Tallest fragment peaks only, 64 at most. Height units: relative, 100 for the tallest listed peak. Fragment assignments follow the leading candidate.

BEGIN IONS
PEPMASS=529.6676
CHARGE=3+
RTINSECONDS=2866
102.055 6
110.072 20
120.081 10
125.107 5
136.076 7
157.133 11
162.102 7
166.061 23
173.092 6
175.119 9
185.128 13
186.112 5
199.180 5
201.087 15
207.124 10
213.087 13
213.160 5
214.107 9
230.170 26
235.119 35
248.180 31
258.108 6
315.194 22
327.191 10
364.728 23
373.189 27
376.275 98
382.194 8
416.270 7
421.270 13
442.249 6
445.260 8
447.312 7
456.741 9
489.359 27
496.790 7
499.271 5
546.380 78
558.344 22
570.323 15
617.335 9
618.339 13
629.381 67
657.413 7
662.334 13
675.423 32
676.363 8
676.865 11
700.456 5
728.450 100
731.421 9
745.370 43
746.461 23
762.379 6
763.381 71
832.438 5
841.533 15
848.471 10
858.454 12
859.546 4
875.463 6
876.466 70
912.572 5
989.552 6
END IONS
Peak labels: 376.275 y1, 489.359 y2, 546.380 y3, 675.423 y4, 746.461 y5, 859.546 y6, 445.260 b2, 558.344 b3, 629.381 b4, 728.450 b5, 841.533 b6, 912.572 b7, 657.413 y4-H2O, 364.728 y5-H2O 2+, 421.270 y6-H2O 2+, 700.456 a5, 157.133 int LA-CO, 173.092 int AE-CO, 185.128 int LA, 201.087 int AE, 213.160 int VL, 258.108 int AEG, 102.055 immonium E, 230.170 cleaved tag
Likeliest peptide: (tmt)-TNLAVLAEGIK(tmt)
How sure: confident, 99%
Other possibilities: none
Modifications: a TMT 6/10/11-plex tag on the N-terminus and a TMT 6/10/11-plex tag on K11
Chemical formula: C66[13C]8H129N15[15N]2O20
Share of listed intensity explained: 50%
Protein: NAD(P)-dependent oxidoreductase (DQK91_14375, A0A6P1ZEQ8)
Species: Oceanidesulfovibrio marinus
Neutral mass: 1585.981 Da
Cleavage: one end was not made by the enzyme

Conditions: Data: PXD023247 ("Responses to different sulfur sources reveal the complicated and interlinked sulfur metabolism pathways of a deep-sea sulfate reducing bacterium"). Taxonomy: Oceanidesulfovibrio marinus. Conditions of this sample: run type: fraction series; strain: CS1; material: cells. Proteins were digested with trypsin. Note that the data were acquired on Q Exactive Plus with HCD fragmentation.